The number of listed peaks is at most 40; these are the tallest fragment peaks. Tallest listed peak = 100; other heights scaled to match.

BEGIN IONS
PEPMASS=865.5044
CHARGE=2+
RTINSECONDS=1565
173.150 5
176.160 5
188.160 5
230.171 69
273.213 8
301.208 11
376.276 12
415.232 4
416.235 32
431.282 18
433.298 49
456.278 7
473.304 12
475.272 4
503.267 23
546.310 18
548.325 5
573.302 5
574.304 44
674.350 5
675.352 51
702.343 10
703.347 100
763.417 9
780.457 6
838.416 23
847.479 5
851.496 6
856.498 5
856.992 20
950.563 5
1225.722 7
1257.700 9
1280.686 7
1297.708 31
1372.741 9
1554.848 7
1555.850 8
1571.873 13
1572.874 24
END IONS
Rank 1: [TMT6plex]-SRPLNAVSQDGK[TMT6plex]
P(correct): 0.90
Mods: a TMT 6/10/11-plex tag on the N-terminus and a TMT 6/10/11-plex tag on K12 | Molecular formula: C68[13C]8H130N20[15N]2O23 | Theoretical neutral mass: 1728.9888 Da | Precursor error: +3.1 ppm | Explained intensity: 36% | Cleavages seen: 5 of 11 | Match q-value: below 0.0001 | Precursor neutral mass: 1728.994 Da | Order not shown by the fragments: S1-R2, P3-V7, S8-Q9
Annotation:
* 230.171 = intact tag
* 376.276 = y1
* 433.298 = y2
* 456.278 = b2-NH3
* 473.304 = b2
* 548.325 = y3
* 763.417 = y5
* 780.457 = b5-NH3
* 851.496 = b6-NH3
* 856.498 = parent-H2O^2
* 856.992 = parent-NH3^2
* 950.563 = b7-NH3
* 1257.700 = y10
* 1280.686 = b10-NH3
* 1297.708 = b10

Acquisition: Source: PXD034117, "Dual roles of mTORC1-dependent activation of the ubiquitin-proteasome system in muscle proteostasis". Source species: Mus musculus. The sample: material: skeletal muscle. Digestion of the proteins employed trypsin. Run on Q Exactive HF.